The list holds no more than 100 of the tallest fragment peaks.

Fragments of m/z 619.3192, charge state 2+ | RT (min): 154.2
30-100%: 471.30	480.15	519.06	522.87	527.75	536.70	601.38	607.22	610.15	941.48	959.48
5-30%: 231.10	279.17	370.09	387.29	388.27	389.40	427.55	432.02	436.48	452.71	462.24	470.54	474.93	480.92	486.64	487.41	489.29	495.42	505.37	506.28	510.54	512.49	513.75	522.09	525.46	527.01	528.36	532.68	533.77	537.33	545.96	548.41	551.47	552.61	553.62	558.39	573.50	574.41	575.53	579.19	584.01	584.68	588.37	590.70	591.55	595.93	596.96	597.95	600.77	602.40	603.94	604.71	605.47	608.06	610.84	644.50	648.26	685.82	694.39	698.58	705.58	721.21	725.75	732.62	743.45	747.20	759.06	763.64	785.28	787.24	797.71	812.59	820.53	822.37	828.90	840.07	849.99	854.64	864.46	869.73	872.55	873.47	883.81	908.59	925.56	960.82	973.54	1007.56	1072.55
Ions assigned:
279.17	y(2)
908.59	y(8)
1007.56	y(9)
231.10	b(2)
743.45	b(7)
872.55	b(8)
959.48	b(9)
480.15	b(9)++
1072.55	b(10)
536.70	b(10)++
941.48	b(9)-H2O
610.15	precursor-H2O++
873.47	b(8) isotope
Plausible peptides:
1. TEVKDAVESIF (almost certain)
Formula: C55H88N12O20; Precursor mass error: +0.1 ppm; Intensity explained: 25%; Termini: one end was not made by the enzyme

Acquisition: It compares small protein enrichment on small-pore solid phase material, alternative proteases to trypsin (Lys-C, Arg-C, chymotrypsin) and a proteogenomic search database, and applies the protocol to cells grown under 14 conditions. Experimental condition: organism: Bacillus subtilis; strain: 168 trp+; material: cells; extract: Arg-C digest; method: LTQ Orbitrap Elite, CID. The proteins had been digested by trypsin. Peptide fragmentation: CID. MS2 resolution: low (0.5 m/z tolerance).